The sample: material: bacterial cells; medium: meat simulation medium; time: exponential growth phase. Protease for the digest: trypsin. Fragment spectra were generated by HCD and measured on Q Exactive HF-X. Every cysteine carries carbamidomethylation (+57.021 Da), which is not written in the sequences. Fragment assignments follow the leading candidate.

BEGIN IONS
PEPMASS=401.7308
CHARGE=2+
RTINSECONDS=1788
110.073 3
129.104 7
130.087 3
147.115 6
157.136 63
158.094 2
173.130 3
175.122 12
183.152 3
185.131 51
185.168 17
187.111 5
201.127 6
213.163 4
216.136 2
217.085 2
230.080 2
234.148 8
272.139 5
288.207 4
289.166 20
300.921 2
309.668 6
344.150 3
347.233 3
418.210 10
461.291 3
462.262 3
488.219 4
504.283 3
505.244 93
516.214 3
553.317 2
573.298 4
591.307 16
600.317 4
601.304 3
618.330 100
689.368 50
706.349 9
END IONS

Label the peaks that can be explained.
618.330: y5; 505.244: y4; 157.136: a2; 185.131: b2; 689.368: y6; 289.166: y2; 175.122: y1; 418.210: y3; 309.668: y5++; 201.127: internal-IS; 272.139: y2-NH3; 488.219: y4-NH3; 600.317: y5-H2O; 601.304: y5-NH3; 173.130: internal-IS-CO; 217.085: internal-SE; 158.094: y1-NH3

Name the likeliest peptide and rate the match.
  LAISENR | confident

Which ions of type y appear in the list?
y1, y2, y3, y4, y5 and y6.

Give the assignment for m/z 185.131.
The peak at m/z 185.131 comes from b2, that is, the first 2 residues (LA), charge 1+.